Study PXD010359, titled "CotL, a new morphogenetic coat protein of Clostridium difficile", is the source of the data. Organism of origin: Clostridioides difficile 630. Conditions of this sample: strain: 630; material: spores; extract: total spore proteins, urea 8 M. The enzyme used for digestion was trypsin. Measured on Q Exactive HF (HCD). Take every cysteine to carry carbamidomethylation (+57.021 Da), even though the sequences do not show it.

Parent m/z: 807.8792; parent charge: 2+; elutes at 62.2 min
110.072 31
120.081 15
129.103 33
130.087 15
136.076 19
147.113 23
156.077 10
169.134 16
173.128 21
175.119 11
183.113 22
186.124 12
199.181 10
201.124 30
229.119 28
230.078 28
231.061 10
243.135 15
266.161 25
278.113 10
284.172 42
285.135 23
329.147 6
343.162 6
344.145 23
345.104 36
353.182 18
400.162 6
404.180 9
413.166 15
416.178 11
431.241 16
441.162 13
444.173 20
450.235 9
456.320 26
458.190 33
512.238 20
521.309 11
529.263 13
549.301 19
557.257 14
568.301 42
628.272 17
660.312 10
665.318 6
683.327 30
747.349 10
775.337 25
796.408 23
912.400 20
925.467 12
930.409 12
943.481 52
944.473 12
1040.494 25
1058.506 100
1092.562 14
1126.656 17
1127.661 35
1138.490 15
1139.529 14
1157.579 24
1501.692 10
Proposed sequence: IN[Deamidated]DNVDFLDHFHK (prob. 98%)
Modifications: deamidation on N2
Calculated mass: 1613.7474 Da
Intensity explained: 61%
Source protein: YmaF family (CD630_36200, Q181M3)
Protein positions: 64-76
Protein's organism: Clostridioides difficile
Fragment annotation: y1 147.113; y2 284.172; y3 431.241; y4 568.301; y5 683.327; y6 796.408; y7 943.481; y8 1058.506; y9 1157.579; b2 229.119; b3 344.145; b4 458.190; b5 557.257; y1-H2O 129.103; y1-NH3 130.087; y2-H2O 266.161; y5-H2O 665.318; y7-H2O 925.467; y8-H2O 1040.494; b4-NH3 441.162; a2 201.124; a5 529.263; int(DN) 230.078; int(N[Deamidated]D) 231.061; int(HF) 285.135; int(DNV) 329.147; int(N[Deamidated]DN) 345.104; int(DHF) 400.162; int(N[Deamidated]DNV) 444.173; Imm-H 110.072; Imm-F 120.081